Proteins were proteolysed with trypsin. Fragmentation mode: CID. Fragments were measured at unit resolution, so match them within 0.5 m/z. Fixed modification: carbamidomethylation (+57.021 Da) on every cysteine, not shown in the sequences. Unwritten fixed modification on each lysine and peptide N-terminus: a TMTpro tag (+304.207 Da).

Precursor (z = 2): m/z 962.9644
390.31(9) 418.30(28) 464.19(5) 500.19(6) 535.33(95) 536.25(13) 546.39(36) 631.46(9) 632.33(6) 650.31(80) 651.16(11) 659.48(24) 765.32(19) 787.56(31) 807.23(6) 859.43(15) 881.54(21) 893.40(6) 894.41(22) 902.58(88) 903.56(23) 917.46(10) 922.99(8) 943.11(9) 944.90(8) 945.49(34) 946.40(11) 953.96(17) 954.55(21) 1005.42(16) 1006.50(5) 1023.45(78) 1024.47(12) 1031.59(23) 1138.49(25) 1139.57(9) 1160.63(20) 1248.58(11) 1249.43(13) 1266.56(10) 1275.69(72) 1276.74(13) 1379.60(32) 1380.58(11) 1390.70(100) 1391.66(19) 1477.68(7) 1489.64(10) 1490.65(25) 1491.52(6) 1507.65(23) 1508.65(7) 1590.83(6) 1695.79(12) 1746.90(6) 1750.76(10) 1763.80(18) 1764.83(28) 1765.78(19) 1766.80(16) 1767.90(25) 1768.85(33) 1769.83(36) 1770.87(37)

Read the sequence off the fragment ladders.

Precursor m/z = 962.9644, charge = 2+, neutral mass = 1923.914 Da.

For the y series, read from the C-terminus and start from water plus a proton (19.018):
y ion 535.33: +516.31 = residues not identified by this step
y ion 650.31: +114.98 = D
y ion 765.32: +115.01 = D
y ion 894.41: +129.09 = E
y ion 1023.45: +129.04 = E
y ion 1138.49: +115.04 = D
y ion 1266.56: +128.07 = Q
y ion 1379.60: +113.04 = L/I
y ion 1507.65: +128.05 = Q
Gap between the last y ion and the whole peptide (MH+): 417.27 = L/I with the terminal +304.21

b series read N-terminus first; origin at a proton (1.007):
b1 418.30: +417.29 = L/I with the terminal +304.21
b2 546.39: +128.09 = Q
b3 659.48: +113.09 = L/I
b4 787.56: +128.08 = Q
b5 902.58: +115.02 = D
b6 1031.59: +129.01 = E
b7 1160.63: +129.04 = E
b8 1275.69: +115.06 = D
b9 1390.70: +115.01 = D
b10 1477.68: +86.98 = S
b11 1590.83: +113.15 = L/I
b12 1750.76: +159.93 = C(+57.02)
The whole peptide (MH+ - H2O) lies 156.15 above the last b ion, matching R

Peptide match LQLQDEEDDSLCR; calc. mass 1923.917 Da. Caveat: nothing in these steps tells L from I.

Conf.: 0.99
Peak assignments: a1 at 390.31 | b1 at 418.30 | y4 at 535.33 | y4 M+1 at 536.25 | b2 at 546.39 | a3 at 631.46 | y5 at 650.31 | y5 M+1 at 651.16 | b3 at 659.48 | y6 at 765.32 | b4 at 787.56 | y7 at 894.41 | b5 at 902.58 | b5 M+1 at 903.56 | precursor-H2O^2 at 953.96 | y8-H2O at 1005.42 | y8 at 1023.45 | y8 M+1 at 1024.47 | b6 at 1031.59 | y9 at 1138.49 | y9 M+1 at 1139.57 | b7 at 1160.63 | y10-H2O at 1248.58 | y10-NH3 at 1249.43 | y10 at 1266.56 | b8 at 1275.69 | b8 M+1 at 1276.74 | y11 at 1379.60 | y11 M+1 at 1380.58 | b9 at 1390.70 | b9 M+1 at 1391.66 | b10 at 1477.68 | y12-H2O at 1489.64 | y12-NH3 at 1490.65 | y12-NH3 M+1 at 1491.52 | y12 at 1507.65 | y12 M+1 at 1508.65 | b11 at 1590.83 | b12 at 1750.76